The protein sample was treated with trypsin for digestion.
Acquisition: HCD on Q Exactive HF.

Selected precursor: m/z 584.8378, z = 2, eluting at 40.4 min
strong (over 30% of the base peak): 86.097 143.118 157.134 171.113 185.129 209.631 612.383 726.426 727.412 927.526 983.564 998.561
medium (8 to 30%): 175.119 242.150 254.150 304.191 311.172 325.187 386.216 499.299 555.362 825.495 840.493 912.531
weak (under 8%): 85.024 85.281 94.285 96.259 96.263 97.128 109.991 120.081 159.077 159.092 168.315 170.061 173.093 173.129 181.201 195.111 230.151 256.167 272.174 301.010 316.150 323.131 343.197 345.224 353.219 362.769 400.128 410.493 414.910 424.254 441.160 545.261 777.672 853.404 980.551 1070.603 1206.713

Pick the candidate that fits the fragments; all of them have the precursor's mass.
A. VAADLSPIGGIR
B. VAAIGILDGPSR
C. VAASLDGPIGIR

The peptide is VAASLDGPIGIR (C).

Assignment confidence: 0.99
Ions assigned: 86.097: imm(L/I), 143.118: a_2, 159.077: int(AS), 171.113: b_2, 175.119: y_1, 242.150: b_3, 311.172: b_4-H2O, 316.150: int(SLD), 325.187: int(GPIG), 343.197: int(AASL), 345.224: y_3, 424.254: b_5-H2O, 555.362: y_5, 612.383: y_6, 727.412: y_7, 840.493: y_8, 927.526: y_9, 980.551: y_10-H2O, 998.561: y_10